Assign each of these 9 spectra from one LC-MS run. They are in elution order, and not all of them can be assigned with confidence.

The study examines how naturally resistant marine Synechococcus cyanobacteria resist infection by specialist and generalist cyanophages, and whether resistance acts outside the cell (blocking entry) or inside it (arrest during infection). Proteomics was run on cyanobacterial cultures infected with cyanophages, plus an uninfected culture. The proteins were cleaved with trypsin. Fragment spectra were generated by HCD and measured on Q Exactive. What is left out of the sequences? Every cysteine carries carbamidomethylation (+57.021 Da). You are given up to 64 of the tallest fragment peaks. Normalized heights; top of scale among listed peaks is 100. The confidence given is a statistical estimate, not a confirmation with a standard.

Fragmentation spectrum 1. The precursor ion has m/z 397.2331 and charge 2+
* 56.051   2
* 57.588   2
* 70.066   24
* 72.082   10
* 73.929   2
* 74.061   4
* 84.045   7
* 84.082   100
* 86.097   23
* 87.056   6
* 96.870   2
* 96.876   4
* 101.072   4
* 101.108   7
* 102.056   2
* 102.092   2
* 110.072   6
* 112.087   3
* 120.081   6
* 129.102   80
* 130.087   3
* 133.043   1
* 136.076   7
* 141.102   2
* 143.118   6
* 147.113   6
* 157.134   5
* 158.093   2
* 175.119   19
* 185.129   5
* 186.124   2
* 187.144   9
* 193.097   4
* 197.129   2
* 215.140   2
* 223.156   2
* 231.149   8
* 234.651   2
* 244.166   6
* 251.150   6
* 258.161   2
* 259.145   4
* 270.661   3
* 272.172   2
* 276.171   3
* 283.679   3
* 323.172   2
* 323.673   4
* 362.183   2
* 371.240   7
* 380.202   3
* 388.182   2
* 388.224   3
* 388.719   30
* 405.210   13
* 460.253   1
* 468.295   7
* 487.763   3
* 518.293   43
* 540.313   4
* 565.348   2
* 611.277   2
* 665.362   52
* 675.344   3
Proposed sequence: no confident match

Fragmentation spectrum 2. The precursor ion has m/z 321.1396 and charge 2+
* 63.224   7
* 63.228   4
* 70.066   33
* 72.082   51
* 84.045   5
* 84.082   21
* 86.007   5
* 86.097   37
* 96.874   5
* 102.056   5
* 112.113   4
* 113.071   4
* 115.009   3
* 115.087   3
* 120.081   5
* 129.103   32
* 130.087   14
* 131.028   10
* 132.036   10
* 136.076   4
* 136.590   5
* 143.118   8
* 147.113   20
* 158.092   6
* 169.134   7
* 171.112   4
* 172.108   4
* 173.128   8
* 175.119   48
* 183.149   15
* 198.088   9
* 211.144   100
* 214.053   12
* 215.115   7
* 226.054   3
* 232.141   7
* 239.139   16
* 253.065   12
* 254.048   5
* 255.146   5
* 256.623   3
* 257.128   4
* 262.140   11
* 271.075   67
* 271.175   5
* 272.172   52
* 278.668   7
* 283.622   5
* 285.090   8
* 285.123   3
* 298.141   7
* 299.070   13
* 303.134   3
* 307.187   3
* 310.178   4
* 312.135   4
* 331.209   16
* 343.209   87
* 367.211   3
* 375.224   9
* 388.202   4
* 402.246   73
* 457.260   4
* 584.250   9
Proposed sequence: unidentified

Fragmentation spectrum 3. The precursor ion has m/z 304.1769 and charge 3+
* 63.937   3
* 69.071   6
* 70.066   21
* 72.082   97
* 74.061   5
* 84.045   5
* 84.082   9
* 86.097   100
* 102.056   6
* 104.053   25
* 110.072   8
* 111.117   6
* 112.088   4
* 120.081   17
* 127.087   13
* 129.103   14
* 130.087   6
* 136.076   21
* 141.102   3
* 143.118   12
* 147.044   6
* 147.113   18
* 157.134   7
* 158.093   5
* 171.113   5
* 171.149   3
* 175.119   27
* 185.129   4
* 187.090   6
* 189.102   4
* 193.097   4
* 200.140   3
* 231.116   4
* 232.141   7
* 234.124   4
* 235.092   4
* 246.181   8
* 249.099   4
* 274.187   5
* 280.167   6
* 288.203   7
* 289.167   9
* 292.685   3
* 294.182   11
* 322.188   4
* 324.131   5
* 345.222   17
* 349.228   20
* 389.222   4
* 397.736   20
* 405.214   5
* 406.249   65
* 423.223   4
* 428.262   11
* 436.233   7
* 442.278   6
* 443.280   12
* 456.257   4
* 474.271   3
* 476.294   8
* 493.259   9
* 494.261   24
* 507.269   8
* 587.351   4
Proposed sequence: unidentified

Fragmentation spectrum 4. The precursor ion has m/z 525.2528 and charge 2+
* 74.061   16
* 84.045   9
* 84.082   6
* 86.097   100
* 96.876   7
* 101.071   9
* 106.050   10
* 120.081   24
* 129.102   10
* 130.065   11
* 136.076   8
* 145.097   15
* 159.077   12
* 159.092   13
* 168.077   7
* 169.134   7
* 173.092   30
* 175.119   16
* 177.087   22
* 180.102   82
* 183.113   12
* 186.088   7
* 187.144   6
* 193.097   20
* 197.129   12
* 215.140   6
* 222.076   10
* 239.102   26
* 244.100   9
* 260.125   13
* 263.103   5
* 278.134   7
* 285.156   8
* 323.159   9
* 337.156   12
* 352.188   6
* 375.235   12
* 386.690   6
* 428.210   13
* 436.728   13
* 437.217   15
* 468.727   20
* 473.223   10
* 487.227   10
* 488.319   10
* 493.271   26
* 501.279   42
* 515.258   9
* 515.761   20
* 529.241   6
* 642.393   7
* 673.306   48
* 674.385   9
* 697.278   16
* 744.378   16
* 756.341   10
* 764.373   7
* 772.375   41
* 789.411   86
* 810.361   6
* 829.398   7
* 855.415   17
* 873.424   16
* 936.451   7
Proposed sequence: GRSDAWVTAS 0.70
Assigned peaks: 74.061 = T immonium, 106.050 = y1, 159.077 = y2-H2O, 159.092 = W immonium, 177.087 = y2, 260.125 = y3-H2O, 278.134 = y3, 337.156 = b6++, 386.690 = b7++, 428.210 = b8-H2O++, 437.217 = b8++, 487.227 = b5, 673.306 = b6, 744.378 = a7, 772.375 = b7, 855.415 = b8-H2O, 873.424 = b8

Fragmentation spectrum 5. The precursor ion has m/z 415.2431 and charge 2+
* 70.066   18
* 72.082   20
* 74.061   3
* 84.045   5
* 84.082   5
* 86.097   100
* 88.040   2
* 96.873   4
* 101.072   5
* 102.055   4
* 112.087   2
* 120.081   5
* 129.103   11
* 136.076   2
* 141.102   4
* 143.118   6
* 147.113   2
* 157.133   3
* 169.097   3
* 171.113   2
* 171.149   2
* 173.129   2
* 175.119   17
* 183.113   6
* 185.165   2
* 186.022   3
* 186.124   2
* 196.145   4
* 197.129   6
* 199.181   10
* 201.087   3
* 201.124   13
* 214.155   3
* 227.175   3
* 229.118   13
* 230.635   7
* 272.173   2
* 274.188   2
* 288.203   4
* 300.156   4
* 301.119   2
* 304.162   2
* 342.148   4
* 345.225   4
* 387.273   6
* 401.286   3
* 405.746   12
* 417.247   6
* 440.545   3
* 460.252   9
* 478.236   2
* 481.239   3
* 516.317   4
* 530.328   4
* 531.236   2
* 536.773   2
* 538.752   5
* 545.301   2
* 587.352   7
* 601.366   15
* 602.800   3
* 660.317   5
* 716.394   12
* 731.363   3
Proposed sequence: IDALIER 0.95
Elemental formula: C36H64N10O12 | Calculated monoisotopic mass: 828.4705 Da | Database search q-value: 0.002 | Residues whose order the peaks leave open: none
Assigned peaks: 84.045 = E-H2O immonium, 86.097 = L/I immonium, 88.040 = D immonium, 102.055 = E immonium, 112.087 = R-NH3 immonium, 175.119 = y1, 199.181 = internal-LI-CO, 201.124 = a2, 227.175 = internal-LI, 229.118 = b2, 300.156 = b3, 304.162 = y2, 417.247 = y3, 530.328 = y4, 601.366 = y5, 716.394 = y6

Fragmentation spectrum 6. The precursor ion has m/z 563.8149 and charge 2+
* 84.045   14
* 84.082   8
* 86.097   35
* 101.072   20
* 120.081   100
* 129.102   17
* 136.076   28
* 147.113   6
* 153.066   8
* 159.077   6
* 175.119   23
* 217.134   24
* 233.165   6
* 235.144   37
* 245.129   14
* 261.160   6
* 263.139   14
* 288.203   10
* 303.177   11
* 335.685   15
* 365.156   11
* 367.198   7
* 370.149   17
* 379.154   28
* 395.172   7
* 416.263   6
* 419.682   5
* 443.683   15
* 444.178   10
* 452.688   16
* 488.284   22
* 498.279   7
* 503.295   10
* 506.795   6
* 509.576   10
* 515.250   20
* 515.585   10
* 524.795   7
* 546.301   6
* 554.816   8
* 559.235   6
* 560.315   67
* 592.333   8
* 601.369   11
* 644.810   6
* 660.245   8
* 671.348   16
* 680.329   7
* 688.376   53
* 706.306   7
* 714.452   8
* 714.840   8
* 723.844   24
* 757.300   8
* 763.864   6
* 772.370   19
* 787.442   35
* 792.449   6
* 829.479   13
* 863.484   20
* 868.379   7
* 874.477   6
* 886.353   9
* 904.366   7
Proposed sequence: none found

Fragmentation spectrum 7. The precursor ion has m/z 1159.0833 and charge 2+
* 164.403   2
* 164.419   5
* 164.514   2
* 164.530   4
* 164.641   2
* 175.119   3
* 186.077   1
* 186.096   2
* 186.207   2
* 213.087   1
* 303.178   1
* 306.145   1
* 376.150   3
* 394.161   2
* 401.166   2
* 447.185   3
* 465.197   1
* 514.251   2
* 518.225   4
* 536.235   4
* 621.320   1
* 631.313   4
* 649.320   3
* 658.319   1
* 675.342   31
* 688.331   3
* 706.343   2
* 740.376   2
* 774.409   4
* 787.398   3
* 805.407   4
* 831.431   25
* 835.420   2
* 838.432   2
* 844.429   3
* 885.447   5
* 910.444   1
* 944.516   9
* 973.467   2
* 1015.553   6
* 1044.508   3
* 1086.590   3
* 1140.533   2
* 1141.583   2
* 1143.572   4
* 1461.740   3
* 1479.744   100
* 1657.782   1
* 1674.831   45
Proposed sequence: none found

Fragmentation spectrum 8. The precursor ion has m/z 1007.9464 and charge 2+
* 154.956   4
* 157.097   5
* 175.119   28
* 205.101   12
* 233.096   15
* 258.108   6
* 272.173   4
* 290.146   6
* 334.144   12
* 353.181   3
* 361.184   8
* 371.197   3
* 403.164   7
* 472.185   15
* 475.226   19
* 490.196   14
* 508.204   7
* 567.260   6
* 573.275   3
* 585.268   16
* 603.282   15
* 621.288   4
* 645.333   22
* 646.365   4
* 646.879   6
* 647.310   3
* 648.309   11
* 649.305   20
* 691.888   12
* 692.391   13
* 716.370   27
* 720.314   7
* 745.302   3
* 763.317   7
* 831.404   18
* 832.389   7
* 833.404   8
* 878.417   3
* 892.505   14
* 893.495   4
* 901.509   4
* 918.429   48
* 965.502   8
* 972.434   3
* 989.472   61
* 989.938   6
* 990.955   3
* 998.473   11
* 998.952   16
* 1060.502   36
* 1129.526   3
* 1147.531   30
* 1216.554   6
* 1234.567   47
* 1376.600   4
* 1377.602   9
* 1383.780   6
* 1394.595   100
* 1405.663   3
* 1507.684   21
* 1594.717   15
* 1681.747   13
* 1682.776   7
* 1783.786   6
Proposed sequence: unidentified

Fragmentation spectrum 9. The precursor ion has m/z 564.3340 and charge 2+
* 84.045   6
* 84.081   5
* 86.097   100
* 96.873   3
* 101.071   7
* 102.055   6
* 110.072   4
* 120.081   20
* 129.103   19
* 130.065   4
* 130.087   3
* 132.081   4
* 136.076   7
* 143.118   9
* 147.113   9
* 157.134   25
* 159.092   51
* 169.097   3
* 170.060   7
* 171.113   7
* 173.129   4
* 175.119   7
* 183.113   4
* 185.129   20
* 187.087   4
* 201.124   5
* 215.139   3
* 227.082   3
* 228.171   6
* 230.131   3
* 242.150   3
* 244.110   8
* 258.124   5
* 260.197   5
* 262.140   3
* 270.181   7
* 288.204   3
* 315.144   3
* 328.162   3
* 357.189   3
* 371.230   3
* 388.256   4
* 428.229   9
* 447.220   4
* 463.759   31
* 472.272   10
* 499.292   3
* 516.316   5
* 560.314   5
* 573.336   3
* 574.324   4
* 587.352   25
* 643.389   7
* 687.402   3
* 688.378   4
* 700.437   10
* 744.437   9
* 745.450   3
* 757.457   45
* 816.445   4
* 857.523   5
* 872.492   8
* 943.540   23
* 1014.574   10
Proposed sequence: LAGWLAEVLR 0.98
Elemental formula: C53H86N14O13 | Calculated monoisotopic mass: 1126.6499 Da | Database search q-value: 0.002 | Residues whose order the peaks leave open: E7-V8
Assigned peaks: 84.045 = E-H2O immonium, 86.097 = L/I immonium, 102.055 = E immonium, 157.134 = a2, 159.092 = W immonium, 175.119 = y1, 185.129 = b2, 242.150 = b3, 244.110 = internal-GW, 288.204 = y2, 315.144 = internal-AGW, 428.229 = b4, 463.759 = y8-NH3++, 472.272 = y8++, 499.292 = y4-NH3, 516.316 = y4, 587.352 = y5, 700.437 = y6, 943.540 = y8, 1014.574 = y9